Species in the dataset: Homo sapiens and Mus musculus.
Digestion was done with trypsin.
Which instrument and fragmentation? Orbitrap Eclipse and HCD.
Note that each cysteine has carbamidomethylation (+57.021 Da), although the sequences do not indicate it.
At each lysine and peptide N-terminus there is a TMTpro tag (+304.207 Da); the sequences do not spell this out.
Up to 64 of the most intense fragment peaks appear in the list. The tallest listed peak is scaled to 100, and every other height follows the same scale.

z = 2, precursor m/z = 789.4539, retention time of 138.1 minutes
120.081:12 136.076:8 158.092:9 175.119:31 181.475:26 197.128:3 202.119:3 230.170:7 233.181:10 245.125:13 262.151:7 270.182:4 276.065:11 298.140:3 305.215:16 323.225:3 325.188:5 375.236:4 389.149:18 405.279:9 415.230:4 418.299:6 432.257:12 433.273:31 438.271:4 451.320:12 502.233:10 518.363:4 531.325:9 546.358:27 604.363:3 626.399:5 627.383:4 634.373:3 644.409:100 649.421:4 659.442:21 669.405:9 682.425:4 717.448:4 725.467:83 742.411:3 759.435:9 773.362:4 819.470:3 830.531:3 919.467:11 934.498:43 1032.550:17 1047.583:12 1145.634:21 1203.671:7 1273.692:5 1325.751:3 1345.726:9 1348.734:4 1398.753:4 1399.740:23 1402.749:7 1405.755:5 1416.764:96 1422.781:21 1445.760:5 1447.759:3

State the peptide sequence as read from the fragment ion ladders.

The precursor ion (m/z 789.4539, charge 2+) has a neutral mass of 1576.893 Da.

We read the y series from the C-terminus, starting from water plus a proton (19.018):
y1 175.119: +156.101 = R
y2 262.151: +87.032 = S
y3 375.236: +113.085 = L/I
y4 432.257: +57.021 = G
y5 531.325: +99.068 = V
y6 644.409: +113.084 = L/I
y7 759.435: +115.026 = D
y8 919.467: +160.032 = C(+57.02)
y9 1032.550: +113.083 = L/I
y10 1145.634: +113.084 = L/I
Remaining mass between the last y ion and MH+: 432.27 = Q with the terminal +304.21

b-ion series, N-terminus onward, starting at 1.007 (a proton):
b1 433.273: +432.266 = Q with the terminal +304.21
b2 546.358: +113.085 = L/I
b3 659.442: +113.084 = L/I
b4 819.470: +160.028 = C(+57.02)
b5 934.498: +115.028 = D
b6 1047.583: +113.085 = L/I
b? 1203.671: +156.088 = a gap that could be R, or G + V
From the final b ion to the whole peptide (MH+ minus water): 356.22 = a gap, left open

So the match is QLLCDLVGISR, and its mass works out to 1576.893 Da. Note that the steps do not separate L from I.

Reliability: 99%
Ions assigned: 175.119 is y1 +R, 262.151 is y2 +S, 375.236 is y3 +I, 432.257 is y4 +G, 531.325 is y5 +V, 644.409 is y6 +L, 759.435 is y7 +D, 919.467 is y8 +C, 1032.550 is y9 +L, 1145.634 is y10 +L, 433.273 is b1 +Q, 546.358 is b2 +L, 659.442 is b3 +L, 819.470 is b4 +C, 934.498 is b5 +D, 1047.583 is b6 +L, 1203.671 is b8 +VG, 158.092 is y1-NH3, 245.125 is y2-NH3, 415.230 is y4-NH3, 626.399 is y6-H2O, 627.383 is y6-NH3, 742.411 is y7-NH3, 405.279 is a1, 518.363 is a2, 270.182 is LVG internal, 276.065 is CD internal, 389.149 is LCD internal, 502.233 is LLCD internal, 305.215 is intact tag